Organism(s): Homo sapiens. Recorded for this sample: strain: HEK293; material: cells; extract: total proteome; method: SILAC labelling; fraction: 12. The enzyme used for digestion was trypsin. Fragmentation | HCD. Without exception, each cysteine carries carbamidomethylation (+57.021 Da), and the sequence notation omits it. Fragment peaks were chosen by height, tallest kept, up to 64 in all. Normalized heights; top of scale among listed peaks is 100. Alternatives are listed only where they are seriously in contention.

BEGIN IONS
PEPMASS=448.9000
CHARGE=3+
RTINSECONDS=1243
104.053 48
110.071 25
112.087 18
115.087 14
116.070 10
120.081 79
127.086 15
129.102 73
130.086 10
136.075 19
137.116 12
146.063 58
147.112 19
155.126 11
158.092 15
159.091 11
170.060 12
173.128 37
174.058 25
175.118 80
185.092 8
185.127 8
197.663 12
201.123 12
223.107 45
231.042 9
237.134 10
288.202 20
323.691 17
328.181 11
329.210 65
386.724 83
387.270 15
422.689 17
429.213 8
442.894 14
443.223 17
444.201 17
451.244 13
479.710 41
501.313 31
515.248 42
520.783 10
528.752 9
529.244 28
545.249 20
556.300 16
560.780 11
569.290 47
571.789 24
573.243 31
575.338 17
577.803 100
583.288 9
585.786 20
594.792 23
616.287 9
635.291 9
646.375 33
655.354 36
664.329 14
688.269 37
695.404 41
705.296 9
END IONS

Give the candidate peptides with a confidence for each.
(+42.01)-MNREDRNVLR
ID confidence: strong, 90%

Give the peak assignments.
y1	175.118
y2	288.202
y3	387.270
y4	501.313
y5^2	329.210
y6^2	386.724
y7^2	451.244
b1	174.058
b3	444.201
b4	573.243
b5	688.269
b6^2	422.689
b7^2	479.710
b8^2	529.244
b9^2	585.786
y1-NH3	158.092
y8-NH3^2	520.783
y9-NH3^2	577.803
a1	146.063
a4	545.249
parent-H2O^3	442.894
parent-NH3^3	443.223
immonium M	104.053
immonium R-NH3	112.087

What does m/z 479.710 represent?
m/z 479.710 is labelled b7^2, which refers to the first 7 residues (MNREDRN), charge 2+.

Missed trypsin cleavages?
Missed after R3 and R6; count 2.